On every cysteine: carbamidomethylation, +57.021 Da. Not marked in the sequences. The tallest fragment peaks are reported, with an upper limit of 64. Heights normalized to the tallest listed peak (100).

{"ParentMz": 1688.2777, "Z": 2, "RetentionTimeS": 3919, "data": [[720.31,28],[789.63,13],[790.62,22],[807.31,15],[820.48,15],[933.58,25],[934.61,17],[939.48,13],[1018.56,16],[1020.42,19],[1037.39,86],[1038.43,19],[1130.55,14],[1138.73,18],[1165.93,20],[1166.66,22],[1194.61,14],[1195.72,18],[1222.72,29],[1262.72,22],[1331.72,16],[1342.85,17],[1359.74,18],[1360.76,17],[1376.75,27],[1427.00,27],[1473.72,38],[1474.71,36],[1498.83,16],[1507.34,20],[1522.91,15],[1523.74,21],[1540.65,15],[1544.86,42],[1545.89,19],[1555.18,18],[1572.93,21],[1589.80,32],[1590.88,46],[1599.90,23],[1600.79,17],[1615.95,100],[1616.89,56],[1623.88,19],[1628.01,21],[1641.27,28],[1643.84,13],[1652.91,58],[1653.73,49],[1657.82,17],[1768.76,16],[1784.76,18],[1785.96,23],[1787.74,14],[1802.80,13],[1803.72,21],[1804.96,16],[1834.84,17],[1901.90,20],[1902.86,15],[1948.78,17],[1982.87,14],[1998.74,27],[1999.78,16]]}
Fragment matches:
  720.31 y(6)
  807.31 y(7)
  820.48 a(7)
  933.58 a(8)
  1018.56 b(9)
  1020.42 y(9)-NH3
  1037.39 y(9)
  1038.43 y(9) iso1
  1165.93 b(10)
  1166.66 y(10)
  1194.61 a(11)
  1222.72 b(11)
  1331.72 a(12)
  1342.85 b(12)-NH3
  1359.74 b(12)
  1360.76 b(12) iso1
  1473.72 b(13)
  1474.71 b(13) iso1
  1523.74 y(13)-NH3
  1540.65 y(13)
  1572.93 b(14)
  1784.76 y(15)-H2O
  1802.80 y(15)
  1834.84 b(16)
  1901.90 y(16)
  1902.86 y(16) iso1
Peptide call: GRFPLYNLGFGHNVDFNFLEVMSMENNGR with an M+1 precursor
Probability correct: 0.60
Lower-ranked matches: GRFPLYNLGFGHN(deam)VDFNFLEVMSMENNGR (prob. 0.25)
Source protein: Inter-alpha-trypsin inhibitor heavy chain H1 (ITIH1, P19827) | Position in protein: 426-454 | Taxon: Homo sapiens

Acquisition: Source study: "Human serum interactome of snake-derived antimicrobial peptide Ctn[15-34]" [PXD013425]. This sample is of Homo sapiens origin. Enzymatic digestion was performed using trypsin. Setup: LTQ Orbitrap Velos, CID. Expect fragment mass errors of up to 0.5 m/z.